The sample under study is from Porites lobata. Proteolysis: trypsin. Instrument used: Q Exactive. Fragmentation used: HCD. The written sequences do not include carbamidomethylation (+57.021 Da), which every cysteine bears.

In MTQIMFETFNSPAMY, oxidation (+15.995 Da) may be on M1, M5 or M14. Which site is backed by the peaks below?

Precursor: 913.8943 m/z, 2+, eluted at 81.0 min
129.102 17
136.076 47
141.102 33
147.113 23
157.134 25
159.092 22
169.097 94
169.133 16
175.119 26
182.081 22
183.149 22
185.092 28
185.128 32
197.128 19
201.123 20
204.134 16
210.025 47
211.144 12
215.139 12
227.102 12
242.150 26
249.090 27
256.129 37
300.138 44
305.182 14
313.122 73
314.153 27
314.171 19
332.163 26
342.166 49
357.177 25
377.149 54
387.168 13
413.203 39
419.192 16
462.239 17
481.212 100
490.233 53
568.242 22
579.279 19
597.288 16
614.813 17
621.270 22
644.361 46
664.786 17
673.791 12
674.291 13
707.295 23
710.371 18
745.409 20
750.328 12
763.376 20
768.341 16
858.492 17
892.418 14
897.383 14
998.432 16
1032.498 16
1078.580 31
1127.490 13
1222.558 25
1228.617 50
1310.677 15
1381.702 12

The modification is assigned to M1: M[Oxidation]TQIMFETFNSPAMY. Judged by b2 at 249.090, b3 at 377.149 and b4 at 490.233, the fit is to M1 and not to M5. The ions y2 at 313.122, b3 at 377.149 and y4 at 481.212 fit M1 and not M14.

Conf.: confident, 99%
Peaks accounted for: y1 (182.081); y2 (313.122); y4 (481.212); y5 (568.242); b2 (249.090); b3 (377.149); b4 (490.233); b5 (621.270); b6 (768.341); b7 (897.383); b8 (998.432); b2-CH4SO (185.092); b6-H2O (750.328); b9-H2O (1127.490); a4 (462.239); int(SPA) (256.129); int(PAM) (300.138); int(SPAM) (387.168); imm. Y (136.076)